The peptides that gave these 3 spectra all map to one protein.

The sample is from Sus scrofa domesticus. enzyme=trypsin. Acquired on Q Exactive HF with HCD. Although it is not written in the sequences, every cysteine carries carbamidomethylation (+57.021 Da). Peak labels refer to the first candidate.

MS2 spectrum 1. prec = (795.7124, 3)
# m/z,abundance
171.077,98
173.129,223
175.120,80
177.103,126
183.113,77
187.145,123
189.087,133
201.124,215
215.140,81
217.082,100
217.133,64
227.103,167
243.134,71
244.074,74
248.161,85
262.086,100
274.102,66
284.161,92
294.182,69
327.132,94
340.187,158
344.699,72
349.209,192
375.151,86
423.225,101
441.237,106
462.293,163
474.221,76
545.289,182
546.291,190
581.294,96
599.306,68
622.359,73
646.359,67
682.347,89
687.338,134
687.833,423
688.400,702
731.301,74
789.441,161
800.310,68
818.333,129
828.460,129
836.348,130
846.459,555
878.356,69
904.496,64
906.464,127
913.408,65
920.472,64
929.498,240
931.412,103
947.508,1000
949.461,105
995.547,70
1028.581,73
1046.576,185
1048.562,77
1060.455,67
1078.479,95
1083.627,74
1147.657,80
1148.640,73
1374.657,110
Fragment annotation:
- y9+, 947.508
- y8+, 846.459
- y9-H2O+, 929.498
- a2+, 173.129
- b2+, 201.124
- y3+, 349.209
- y10+, 1046.576
- internal PE, 227.103
- y4+, 462.293
- y7+, 789.441
- internal PEL, 340.187
- internal DT-CO, 189.087
- b8+, 836.348
- b8-H2O+, 818.333
- internal TL-CO, 187.145
- internal TPEL, 441.237
- internal TC, 262.086
- internal DT, 217.082
- b10+, 1078.479
- b3-H2O+, 284.161
- internal TTGD, 375.151
- y2+, 248.161
- internal TL, 215.140
- b2-H2O+, 183.113
- b5+, 474.221
- internal TC-H2O, 244.074
- y6++, 344.699
- internal LE, 243.134
- b10-H2O+, 1060.455
- internal TGD, 274.102
Peptide: VTTGDTCTLECTVTGTPELTTK
Match probability: 99%

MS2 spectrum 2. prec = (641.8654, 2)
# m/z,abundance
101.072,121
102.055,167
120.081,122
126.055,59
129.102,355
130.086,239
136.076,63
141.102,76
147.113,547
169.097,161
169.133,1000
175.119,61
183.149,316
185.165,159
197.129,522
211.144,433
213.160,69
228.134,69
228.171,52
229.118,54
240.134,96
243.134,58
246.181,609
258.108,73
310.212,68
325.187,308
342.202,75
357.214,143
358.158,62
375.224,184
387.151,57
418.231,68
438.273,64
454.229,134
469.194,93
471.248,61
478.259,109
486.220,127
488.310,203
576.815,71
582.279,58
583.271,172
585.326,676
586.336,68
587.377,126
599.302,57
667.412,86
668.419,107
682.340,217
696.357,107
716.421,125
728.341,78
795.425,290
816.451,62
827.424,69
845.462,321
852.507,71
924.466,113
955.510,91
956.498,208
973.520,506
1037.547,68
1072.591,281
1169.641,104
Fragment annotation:
- internal PV-CO, 169.133
- y10++, 585.326
- y2+, 246.181
- y1+, 147.113
- internal PV, 197.129
- y8+, 973.520
- b2+, 211.144
- y1-H2O+, 129.102
- y7+, 845.462
- a2+, 183.149
- internal PVQ, 325.187
- b7+, 795.425
- y9+, 1072.591
- y1-NH3+, 130.086
- internal PVQEEV, 682.340
- y8-NH3+, 956.498
- y4+, 488.310
- y3+, 375.224
- internal PVQEE, 583.271
- immonium E, 102.055
- internal VI-CO, 185.165
- y3-H2O+, 357.214
- internal PVQE, 454.229
- internal VQEE, 486.220
- y5+, 587.377
- y6+, 716.421
- immonium Q, 101.072
- y8-H2O++, 478.259
- b6+, 696.357
- y10+, 1169.641
- y8-H2O+, 955.510
- internal EVI, 342.202
- internal QE, 258.108
- y10-NH3++, 576.815
- internal VQ, 228.134
- internal VI, 213.160
- b9+, 1037.547
- b3+, 310.212
- b4+, 438.273
- internal EEV, 358.158
- internal EEVI, 471.248
- internal IE, 243.134
- internal QEE, 387.151
- internal EV, 229.118
- y2-H2O+, 228.171
Peptide: IPVQEEVIEVK
Match probability: 99%

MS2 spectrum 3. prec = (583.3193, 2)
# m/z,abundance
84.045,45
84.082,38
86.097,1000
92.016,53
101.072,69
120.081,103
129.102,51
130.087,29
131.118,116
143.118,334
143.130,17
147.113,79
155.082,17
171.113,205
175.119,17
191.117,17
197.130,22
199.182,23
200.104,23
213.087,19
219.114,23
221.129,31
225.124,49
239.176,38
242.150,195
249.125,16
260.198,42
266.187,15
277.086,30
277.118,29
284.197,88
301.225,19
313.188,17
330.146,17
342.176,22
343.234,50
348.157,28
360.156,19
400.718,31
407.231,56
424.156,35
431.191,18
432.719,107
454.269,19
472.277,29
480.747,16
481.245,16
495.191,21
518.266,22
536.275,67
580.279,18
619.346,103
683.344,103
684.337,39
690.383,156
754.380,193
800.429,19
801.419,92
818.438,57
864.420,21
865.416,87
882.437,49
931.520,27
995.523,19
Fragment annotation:
- immonium L/I, 86.097
- a2+, 143.118
- b2+, 171.113
- internal LQ, 242.150
- y6+, 754.380
- y6-CH4SO+, 690.383
- y7-H2O++, 432.719
- y5-CH4SO+, 619.346
- immonium F, 120.081
- y5+, 683.344
- b3+, 284.197
- y7-NH3+, 865.416
- y1+, 147.113
- immonium Q, 101.072
- y4+, 536.275
- y7-CH4SO+, 818.438
- y3+, 407.231
- y1-H2O+, 129.102
- y3-CH4SO+, 343.234
- y7+, 882.437
- immonium E-H2O, 84.045
- y2+, 260.198
- immonium K-NH3, 84.082
- internal FEM[+15.9949], 424.156
- internal EM[+15.9949], 277.086
- internal FE, 277.118
- y1-NH3+, 130.087
- y4-CH4SO+, 472.277
- internal AFE, 348.157
- y8-CH4SO+, 931.520
- internal QA, 200.104
- internal AF, 219.114
- y4-H2O+, 518.266
- y5++, 342.176
- internal AFEM[+15.9949], 495.191
- y7-H2O+, 864.420
- y8+, 995.523
- internal AF-CO, 191.117
- internal LQA, 313.188
- internal AFE-H2O, 330.146
- internal FE-CO, 249.125
- b3-H2O+, 266.187
Peptide: GLLQAFEM[+15.9949]LK
Match probability: 99%

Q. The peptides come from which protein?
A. Titin (A0A480SN35).